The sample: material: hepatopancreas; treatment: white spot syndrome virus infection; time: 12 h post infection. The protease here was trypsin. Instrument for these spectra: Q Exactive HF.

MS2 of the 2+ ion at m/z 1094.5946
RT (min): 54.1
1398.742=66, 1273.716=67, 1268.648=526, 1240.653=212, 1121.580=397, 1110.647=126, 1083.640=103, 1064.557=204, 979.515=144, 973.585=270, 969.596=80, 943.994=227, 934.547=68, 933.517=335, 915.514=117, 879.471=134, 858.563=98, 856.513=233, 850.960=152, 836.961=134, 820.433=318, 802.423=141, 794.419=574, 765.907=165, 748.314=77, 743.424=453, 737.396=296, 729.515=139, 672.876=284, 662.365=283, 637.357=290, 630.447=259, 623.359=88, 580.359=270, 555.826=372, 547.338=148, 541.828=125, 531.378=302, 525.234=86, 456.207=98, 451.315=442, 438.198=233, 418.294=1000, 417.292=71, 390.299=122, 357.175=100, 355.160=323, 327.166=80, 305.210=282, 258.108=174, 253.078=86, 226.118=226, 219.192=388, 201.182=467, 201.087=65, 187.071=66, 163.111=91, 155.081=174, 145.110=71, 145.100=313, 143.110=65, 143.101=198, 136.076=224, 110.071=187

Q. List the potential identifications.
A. [iTRAQ8plex]-IIVVEDHYAEGGIGEAVL
Conf.: secure
Alternative assignments: none

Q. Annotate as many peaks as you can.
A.
110.07,immonium H
136.08,immonium Y
258.11,AEG internal
305.21,intact tag
357.18,EGGI internal
390.30,a1+
418.29,b1+
531.38,b2+
630.45,b3+
672.88,b9++
729.52,b4+
737.40,b10++
765.91,b11++
794.42,b12++
850.96,b13++
858.56,b5+
879.47,b14++
943.99,b15++
973.59,b6+
979.52,b16++
1110.65,b7+
1273.72,b8+

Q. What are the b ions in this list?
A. b1, b2, b3, b4, b5, b6, b7, b8, b9, b10, b11, b12, b13, b14, b15 and b16.

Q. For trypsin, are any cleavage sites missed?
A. Count: 0.

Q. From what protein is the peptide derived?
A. transketolase (C7M84_021151, A0A423SA92), residues 561 to 578.

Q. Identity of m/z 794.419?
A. For m/z 794.419, the assignment is b12++: the first 12 residues (IIVVEDHYAEGG), charge 2+.